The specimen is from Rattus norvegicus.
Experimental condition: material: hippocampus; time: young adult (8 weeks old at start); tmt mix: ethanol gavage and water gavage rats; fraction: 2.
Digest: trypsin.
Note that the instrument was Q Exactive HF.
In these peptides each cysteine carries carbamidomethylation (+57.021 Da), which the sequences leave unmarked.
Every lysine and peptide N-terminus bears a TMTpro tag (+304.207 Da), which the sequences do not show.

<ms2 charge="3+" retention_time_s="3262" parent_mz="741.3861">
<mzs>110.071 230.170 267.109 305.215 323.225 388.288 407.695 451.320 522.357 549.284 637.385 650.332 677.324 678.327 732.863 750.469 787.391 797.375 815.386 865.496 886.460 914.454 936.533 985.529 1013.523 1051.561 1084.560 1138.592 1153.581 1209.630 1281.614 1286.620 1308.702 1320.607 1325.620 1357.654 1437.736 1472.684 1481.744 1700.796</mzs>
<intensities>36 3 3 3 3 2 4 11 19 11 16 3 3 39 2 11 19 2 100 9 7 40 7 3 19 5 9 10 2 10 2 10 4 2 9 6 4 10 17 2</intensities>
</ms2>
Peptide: EDEHVVASDADLDAK (confidence 99%)
Chemical formula: C82[13C]14H154N20[15N]4O35
Monoisotopic mass: 2221.1360 Da
Mass error: +0.2 ppm
Explained intensity: 89%
Protein match: Islet cell autoantigen 1 (Ica1, Q63054)
Position in protein: 44-58
Organism: Rattus norvegicus
Measured neutral mass: 2221.136 Da
Identified fragments:
- b4+, 815.386
- b5+, 914.454
- b3+, 678.327
- Imm-H, 110.071
- b6+, 1013.523
- y2+, 522.357
- a4+, 787.391
- y3+, 637.385
- b2+, 549.284
- y1+, 451.320
- y4+, 750.469
- b11+, 1472.684
- b9+, 1286.620
- y8+, 1138.592
- y9+, 1209.630
- b7+, 1084.560
- y5+, 865.496
- y6+, 936.533
- a5+, 886.460
- b10+, 1357.654
- y7+, 1051.561
- y10+, 1308.702
- int. EH, 267.109
- tag ion, 305.215
- a6+, 985.529
- a3+, 650.332
- b8-H2O+, 1153.581
- b13+, 1700.796
- b4-H2O+, 797.375